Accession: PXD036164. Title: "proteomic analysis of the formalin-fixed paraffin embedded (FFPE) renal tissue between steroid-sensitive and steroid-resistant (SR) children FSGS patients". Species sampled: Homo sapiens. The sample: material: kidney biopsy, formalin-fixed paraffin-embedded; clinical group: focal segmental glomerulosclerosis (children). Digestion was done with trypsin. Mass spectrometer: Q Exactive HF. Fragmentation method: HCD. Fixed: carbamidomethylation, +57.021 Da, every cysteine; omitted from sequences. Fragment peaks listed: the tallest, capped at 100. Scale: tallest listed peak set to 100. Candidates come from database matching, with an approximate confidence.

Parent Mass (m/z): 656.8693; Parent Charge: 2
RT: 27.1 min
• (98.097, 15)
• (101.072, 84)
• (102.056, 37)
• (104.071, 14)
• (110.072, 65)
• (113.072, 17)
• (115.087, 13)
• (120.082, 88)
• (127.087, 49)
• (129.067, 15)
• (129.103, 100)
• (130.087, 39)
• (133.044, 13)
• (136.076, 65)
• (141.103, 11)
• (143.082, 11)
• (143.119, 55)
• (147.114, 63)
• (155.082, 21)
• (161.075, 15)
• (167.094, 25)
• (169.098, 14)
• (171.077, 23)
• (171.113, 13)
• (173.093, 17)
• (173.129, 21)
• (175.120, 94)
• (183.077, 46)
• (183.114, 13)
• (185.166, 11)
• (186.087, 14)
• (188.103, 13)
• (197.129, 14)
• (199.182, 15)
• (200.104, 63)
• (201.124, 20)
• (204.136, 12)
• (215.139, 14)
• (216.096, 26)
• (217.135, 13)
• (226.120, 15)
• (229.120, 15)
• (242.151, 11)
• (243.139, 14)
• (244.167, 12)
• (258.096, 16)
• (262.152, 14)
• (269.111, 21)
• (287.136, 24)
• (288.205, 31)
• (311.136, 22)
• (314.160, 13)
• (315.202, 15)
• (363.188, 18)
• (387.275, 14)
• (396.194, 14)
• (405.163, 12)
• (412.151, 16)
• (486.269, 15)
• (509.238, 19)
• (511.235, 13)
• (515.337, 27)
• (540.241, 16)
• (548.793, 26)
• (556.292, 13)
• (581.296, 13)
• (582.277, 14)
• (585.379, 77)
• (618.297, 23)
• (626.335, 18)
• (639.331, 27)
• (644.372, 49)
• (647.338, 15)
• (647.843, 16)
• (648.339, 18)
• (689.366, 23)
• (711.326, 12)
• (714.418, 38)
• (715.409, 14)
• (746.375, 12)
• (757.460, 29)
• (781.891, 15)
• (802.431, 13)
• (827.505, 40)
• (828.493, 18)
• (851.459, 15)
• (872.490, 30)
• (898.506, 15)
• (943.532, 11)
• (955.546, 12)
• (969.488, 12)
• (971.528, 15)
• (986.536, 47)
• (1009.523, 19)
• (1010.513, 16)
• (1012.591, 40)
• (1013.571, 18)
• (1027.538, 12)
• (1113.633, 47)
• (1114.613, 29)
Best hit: AQTGQLEPLLSR - 0.99
Mods: none
Theoretical neutral mass: 1311.7147 Da
Precursor error: +7.1 ppm
Intensity explained: 24%
Bonds covered: 7 of 11
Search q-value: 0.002
Protein match: Proline dehydrogenase 1, mitochondrial (PRODH, O43272)
Residues: 336-347
Organism: Homo sapiens
Residues whose order the peaks leave open: A1-Q2, G4-Q5, P8-L10
Ions assigned: 101.072 -> immonium Q | 102.056 -> immonium E | 175.120 -> y1 | 183.077 -> b2-NH3 | 200.104 -> b2 | 262.152 -> y2 | 287.136 -> internal QTG | 585.379 -> y5 | 711.326 -> b7-NH3 | 714.418 -> y6 | 827.505 -> y7 | 1012.591 -> y9 | 1113.633 -> y10